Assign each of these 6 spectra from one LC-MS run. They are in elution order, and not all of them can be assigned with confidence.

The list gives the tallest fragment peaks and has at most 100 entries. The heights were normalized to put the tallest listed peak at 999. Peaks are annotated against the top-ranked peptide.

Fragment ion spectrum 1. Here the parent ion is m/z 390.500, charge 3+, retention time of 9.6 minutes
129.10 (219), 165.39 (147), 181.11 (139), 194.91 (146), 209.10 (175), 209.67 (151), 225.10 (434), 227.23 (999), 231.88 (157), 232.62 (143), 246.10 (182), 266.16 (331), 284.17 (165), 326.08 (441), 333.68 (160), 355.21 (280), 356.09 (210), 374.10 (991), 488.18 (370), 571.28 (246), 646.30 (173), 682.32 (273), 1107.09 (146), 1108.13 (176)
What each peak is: y2 at 284.17; y3 at 355.21; y5 at 571.28; b2 at 225.10; b3 at 374.10; y1-H2O at 129.10; y2-H2O at 266.16; y6-NH3 at 682.32; b3-H2O at 356.09
Call: HSC[+45.9877]PQTDAHK - good
Organism: Danio rerio

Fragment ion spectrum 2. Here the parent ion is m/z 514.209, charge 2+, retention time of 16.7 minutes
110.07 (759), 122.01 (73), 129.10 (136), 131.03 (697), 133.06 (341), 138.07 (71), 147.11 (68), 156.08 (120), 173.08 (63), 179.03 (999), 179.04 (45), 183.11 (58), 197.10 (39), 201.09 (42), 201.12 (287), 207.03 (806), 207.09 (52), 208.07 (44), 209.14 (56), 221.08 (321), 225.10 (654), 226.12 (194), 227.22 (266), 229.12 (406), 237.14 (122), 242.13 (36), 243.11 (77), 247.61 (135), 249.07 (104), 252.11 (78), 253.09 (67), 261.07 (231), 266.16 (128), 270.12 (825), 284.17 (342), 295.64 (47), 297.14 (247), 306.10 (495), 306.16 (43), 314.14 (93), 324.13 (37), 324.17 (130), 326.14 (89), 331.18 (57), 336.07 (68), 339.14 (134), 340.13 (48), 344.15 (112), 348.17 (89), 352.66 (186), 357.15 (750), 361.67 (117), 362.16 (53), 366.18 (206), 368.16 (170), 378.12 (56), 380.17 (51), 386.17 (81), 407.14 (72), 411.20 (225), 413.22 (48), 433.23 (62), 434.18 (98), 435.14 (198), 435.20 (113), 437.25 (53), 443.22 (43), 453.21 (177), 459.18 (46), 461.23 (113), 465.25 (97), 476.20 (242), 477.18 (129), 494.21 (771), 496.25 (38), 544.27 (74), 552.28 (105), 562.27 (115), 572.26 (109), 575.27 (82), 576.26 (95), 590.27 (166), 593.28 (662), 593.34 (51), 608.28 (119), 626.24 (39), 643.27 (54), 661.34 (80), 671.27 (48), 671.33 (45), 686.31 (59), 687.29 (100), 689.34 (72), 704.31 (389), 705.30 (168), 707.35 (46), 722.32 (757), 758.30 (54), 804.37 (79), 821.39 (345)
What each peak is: no assignments
Call: not identified

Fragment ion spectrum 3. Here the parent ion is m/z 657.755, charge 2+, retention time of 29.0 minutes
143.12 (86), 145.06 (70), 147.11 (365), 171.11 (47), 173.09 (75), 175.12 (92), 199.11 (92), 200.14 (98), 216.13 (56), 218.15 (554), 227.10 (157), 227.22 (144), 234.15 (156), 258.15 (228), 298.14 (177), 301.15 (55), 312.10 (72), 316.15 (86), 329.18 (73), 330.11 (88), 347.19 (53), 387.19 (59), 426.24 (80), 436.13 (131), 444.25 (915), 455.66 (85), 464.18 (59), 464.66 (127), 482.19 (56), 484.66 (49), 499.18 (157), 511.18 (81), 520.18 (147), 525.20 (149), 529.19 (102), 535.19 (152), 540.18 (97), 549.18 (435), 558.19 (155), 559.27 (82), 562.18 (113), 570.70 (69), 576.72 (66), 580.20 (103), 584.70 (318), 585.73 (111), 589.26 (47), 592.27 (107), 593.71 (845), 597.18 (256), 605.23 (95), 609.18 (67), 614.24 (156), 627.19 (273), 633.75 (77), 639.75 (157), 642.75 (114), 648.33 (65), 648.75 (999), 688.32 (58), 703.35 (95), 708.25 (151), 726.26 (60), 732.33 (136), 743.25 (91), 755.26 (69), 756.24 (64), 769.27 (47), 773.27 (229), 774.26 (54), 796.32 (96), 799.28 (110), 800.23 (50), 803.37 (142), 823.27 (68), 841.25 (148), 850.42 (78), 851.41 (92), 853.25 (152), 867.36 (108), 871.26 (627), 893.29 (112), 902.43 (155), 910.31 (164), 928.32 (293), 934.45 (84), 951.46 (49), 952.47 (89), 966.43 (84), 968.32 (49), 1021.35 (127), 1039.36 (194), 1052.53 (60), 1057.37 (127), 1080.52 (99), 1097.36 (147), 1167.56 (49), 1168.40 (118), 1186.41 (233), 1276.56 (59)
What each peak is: no assignments
Call: not identified

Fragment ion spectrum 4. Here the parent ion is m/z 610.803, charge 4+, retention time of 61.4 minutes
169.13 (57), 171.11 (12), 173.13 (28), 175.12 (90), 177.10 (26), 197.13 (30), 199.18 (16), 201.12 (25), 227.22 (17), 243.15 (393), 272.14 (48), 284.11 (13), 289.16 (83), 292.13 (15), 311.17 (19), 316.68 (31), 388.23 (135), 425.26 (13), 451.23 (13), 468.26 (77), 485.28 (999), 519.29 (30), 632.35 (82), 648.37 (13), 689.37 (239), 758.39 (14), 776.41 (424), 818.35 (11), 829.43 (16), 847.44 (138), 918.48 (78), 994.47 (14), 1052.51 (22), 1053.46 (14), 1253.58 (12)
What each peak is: no assignments
Call: no confident match

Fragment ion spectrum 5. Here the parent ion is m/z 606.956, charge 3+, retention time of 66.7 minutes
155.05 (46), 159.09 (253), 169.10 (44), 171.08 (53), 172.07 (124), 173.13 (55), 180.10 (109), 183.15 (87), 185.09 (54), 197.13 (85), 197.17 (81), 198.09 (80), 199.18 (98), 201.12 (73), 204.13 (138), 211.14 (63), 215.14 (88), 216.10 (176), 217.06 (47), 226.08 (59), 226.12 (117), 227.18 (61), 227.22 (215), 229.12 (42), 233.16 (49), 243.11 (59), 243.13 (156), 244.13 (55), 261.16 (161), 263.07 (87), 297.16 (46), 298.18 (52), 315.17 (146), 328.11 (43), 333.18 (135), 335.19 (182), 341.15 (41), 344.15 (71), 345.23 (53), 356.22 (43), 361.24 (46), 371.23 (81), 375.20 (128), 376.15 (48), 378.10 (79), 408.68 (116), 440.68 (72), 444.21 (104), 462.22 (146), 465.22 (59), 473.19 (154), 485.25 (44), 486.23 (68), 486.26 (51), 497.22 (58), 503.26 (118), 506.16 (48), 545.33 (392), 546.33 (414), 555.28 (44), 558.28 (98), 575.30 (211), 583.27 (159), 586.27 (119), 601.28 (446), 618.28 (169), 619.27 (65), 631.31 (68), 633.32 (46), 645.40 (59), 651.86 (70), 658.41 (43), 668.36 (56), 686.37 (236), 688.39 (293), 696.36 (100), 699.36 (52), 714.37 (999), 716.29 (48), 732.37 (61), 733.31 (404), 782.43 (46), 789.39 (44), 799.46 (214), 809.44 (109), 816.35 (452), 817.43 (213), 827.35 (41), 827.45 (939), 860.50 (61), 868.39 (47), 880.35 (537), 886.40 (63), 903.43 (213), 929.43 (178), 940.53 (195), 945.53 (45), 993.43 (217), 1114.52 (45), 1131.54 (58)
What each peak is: no assignments
Call: none found
Seems to contain ions of: KLEEMTGNVELLEEGK, charge 3, m/z 606.98; its peaks: y2 at 204.13; y3 at 333.18; b3 at 371.23; y4 at 462.22; y5 at 575.30; b5 at 631.31; y6 at 688.39; y7 at 817.43; b8 at 903.43; b10 at 1131.54

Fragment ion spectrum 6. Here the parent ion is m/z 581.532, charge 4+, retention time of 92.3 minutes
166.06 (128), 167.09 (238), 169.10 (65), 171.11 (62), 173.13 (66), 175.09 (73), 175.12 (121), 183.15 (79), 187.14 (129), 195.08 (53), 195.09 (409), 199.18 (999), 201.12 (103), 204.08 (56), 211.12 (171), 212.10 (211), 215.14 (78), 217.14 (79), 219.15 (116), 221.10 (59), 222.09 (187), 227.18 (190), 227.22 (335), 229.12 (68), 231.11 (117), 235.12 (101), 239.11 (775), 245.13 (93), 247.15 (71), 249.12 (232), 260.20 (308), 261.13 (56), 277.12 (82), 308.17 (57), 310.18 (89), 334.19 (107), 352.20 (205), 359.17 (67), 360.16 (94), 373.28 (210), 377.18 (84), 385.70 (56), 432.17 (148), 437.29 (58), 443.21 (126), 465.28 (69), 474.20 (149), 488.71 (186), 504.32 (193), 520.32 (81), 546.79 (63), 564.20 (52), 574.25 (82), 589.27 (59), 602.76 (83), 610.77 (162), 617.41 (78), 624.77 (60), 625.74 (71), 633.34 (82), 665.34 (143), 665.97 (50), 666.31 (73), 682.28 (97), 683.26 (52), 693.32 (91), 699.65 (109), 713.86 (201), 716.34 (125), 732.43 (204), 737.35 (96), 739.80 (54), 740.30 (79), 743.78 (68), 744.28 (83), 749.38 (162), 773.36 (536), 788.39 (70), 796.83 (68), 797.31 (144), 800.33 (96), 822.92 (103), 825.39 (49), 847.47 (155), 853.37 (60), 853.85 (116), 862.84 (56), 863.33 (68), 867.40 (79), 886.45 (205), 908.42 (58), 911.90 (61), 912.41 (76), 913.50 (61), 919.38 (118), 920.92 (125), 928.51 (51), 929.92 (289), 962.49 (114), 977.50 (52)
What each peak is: no assignments
Call: unassigned

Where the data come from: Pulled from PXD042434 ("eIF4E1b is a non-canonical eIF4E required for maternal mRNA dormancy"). Sample from Danio rerio. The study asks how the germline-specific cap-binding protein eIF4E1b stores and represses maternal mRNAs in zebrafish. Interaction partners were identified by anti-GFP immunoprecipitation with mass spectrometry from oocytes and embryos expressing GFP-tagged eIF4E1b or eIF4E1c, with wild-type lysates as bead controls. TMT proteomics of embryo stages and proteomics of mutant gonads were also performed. The peptides result from digestion with trypsin. Fragmentation by HCD.